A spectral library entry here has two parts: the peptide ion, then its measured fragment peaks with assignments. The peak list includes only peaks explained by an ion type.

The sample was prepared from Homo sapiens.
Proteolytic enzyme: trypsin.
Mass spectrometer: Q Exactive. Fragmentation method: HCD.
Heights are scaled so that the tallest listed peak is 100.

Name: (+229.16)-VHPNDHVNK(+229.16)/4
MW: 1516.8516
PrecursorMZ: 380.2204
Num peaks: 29
209.140 2 internal-HV-CO
212.103 3 internal-PN
225.098 7 internal-DH-CO
230.170 100 whole tag
233.652 6 b(2)++
237.135 2 internal-HV
253.093 8 internal-DH
301.244 41 a(1)+
327.130 22 internal-PND
329.238 65 b(1)+
339.200 6 b(4)++
351.526 2 y(7)+++
352.161 2 internal-DHV
363.726 9 y(4)++
367.136 7 internal-NDH
376.276 36 y(1)+
396.713 18 b(5)++
438.302 16 a(2)+
464.189 16 internal-HPND
465.242 11 b(6)++
466.206 2 internal-NDHV
466.298 54 b(2)+
473.292 14 y(2)-NH3+
478.260 6 y(6)++
490.318 73 y(2)+
526.788 6 y(7)++
589.387 22 y(3)+
677.393 2 b(4)+
792.420 20 b(5)+
Certainty: very high, 99%

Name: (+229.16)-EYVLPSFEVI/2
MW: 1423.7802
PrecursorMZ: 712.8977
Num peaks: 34
120.081 41 imm F
132.102 3 y(1)+
157.097 4 internal-PS-CO
167.081 13 internal-PS-H2O
185.092 8 internal-PS
201.124 4 internal-EV-CO
207.113 3 internal-SF-CO
217.098 1 internal-SF-H2O
229.118 1 internal-EV
230.170 8 whole tag
231.170 7 y(2)+
235.108 1 internal-SF
249.123 3 internal-FE-CO
277.118 11 internal-FE
314.150 7 internal-PSF-H2O
331.218 5 a(1)+
332.161 6 internal-PSF
359.213 16 b(1)+
364.150 2 internal-SFE
461.203 12 internal-PSFE
494.281 7 a(2)+
522.276 41 b(2)+
593.350 15 a(3)+
621.344 92 b(3)+
706.434 7 a(4)+
734.429 100 b(4)+
831.484 1 b(5)+
890.515 3 a(6)+
900.503 23 b(6)-H2O+
918.514 15 b(6)+
1037.588 3 a(7)+
1047.571 3 b(7)-H2O+
1065.574 2 b(7)+
1194.618 4 b(8)+
Certainty: very high, 99%

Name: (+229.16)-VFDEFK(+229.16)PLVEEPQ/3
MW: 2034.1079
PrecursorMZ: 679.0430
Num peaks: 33
120.081 7 imm F
147.077 41 y(1)+
183.150 8 internal-PL-CO
201.124 2 internal-VE-CO
211.145 9 internal-PL
226.119 3 y(2)-H2O+
227.103 13 y(2)-NH3+
229.119 3 internal-VE
230.171 62 whole tag
244.129 100 y(2)+
259.093 2 internal-EE
301.244 13 a(1)+
310.213 3 internal-PLV
329.239 17 b(1)+
355.161 2 y(3)-H2O+
439.257 4 internal-PLVE
476.308 6 b(2)+
505.337 2 internal-FK(+229.16)
568.299 2 internal-PLVEE
591.335 22 b(3)+
603.851 4 b(6)-H2O++
612.856 42 b(6)++
634.377 5 internal-EFK(+229.16)
661.383 8 b(7)++
692.383 3 a(4)+
708.919 2 b(8)-H2O++
717.925 24 b(8)++
720.378 13 b(4)+
767.459 12 b(9)++
831.981 14 b(10)++
839.449 3 a(5)+
867.447 7 b(5)+
1224.705 2 b(6)+
Certainty: very high, 99%